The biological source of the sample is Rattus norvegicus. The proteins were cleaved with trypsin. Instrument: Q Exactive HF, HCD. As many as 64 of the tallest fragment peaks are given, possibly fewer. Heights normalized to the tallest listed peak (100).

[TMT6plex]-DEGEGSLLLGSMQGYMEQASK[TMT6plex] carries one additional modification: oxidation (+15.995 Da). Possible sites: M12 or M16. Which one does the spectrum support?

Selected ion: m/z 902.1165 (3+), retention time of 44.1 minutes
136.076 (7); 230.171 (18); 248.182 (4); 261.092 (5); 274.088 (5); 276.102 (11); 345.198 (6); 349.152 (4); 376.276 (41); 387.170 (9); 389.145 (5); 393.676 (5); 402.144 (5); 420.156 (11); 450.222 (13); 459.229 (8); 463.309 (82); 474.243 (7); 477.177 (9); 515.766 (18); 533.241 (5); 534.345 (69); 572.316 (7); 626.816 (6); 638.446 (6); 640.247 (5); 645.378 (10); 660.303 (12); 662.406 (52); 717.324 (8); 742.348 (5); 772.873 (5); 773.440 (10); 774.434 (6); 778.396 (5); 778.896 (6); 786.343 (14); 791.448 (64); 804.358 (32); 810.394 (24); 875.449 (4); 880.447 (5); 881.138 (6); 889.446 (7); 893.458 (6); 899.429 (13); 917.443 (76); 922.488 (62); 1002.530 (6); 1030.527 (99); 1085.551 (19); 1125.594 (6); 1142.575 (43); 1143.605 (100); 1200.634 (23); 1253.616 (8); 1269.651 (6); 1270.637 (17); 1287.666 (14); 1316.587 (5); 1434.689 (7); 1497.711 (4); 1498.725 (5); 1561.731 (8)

Site assignment: M12 ([TMT6plex]-DEGEGSLLLGSM[Oxidation]QGYMEQASK[TMT6plex]). y6 at 922.488, y7 at 1085.551 and y8 at 1142.575 can be matched with the modification on M12, but not with it on M16.

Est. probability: 0.99
Fragment annotation: [(136.076, "imm(Y)"), (230.171, "cleaved tag"), (261.092, "int(ME)"), (276.102, "int(M[Oxidation]Q)"), (345.198, "b1"), (349.152, "int(QGY)"), (376.276, "y1"), (420.156, "int(GSM[Oxidation]Q)"), (463.309, "y2"), (474.243, "b2"), (534.345, "y3"), (626.816, "y9-H2O++"), (645.378, "y4-NH3"), (660.303, "b4"), (662.406, "y4"), (717.324, "b5"), (773.440, "y5-H2O"), (786.343, "b6-H2O"), (791.448, "y5"), (804.358, "b6"), (889.446, "a7"), (899.429, "b7-H2O"), (917.443, "b7"), (922.488, "y6"), (1002.530, "a8"), (1030.527, "b8"), (1085.551, "y7"), (1125.594, "b9-H2O"), (1142.575, "y8"), (1143.605, "b9"), (1200.634, "b10"), (1253.616, "y9-NH3"), (1269.651, "b11-H2O"), (1270.637, "y9"), (1287.666, "b11"), (1434.689, "b12"), (1561.731, "y12")]